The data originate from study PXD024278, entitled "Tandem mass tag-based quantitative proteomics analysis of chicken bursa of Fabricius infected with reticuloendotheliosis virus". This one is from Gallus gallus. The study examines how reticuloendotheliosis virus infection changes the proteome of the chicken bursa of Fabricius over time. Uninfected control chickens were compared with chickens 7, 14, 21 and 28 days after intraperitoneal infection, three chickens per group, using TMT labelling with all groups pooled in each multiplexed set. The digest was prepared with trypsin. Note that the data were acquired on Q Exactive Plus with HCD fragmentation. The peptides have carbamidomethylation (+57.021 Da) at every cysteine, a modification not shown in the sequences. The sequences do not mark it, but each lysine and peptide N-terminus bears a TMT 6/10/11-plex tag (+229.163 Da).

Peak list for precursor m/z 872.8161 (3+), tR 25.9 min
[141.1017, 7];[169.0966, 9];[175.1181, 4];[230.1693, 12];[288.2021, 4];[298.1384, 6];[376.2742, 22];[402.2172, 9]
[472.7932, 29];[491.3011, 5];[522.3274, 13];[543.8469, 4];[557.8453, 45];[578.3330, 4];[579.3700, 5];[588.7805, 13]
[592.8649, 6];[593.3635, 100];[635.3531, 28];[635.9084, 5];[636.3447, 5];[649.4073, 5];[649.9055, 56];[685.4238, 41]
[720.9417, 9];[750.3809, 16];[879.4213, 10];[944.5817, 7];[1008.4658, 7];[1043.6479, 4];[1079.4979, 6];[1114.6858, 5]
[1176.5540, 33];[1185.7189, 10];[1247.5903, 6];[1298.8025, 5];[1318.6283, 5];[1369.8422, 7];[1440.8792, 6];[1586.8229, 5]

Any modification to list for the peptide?
Yes, record deamidation on N15.

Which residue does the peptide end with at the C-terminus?
K, lysine.

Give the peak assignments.
y1 +K = 376.2742 | y2 +D = 491.3011 | y3 +S = 578.3330 | y4 +G = 635.3531 | y5 +N(deam) = 750.3809 | y6 +E = 879.4213 | y7 +E = 1008.4658 | y8 +A = 1079.4979 | y9 +P = 1176.5540 | y9++ = 588.7805 | y10 +A = 1247.5903 | y11 +A = 1318.6283 | b4 = 944.5817 | b4++ = 472.7932 | b5 +V = 1043.6479 | b5++ = 522.3274 | b6 +A = 1114.6858 | b6++ = 557.8453 | b7 +A = 1185.7189 | b7++ = 593.3635 | b8 +L = 1298.8025 | b8++ = 649.9055 | b9 +A = 1369.8422 | b9++ = 685.4238 | b10 +A = 1440.8792 | b10++ = 720.9417 | int AP-CO = 141.1017 | int AP = 169.0966 | int PAE = 298.1384 | whole tag = 230.1693

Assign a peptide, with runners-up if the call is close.
1. KLEDVAALAAPAEEN(deam)GSDK [high]

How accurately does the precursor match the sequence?
The computed m/z is 872.8160; the error is therefore +0.1 ppm.

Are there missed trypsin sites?
1, C-terminal to K1.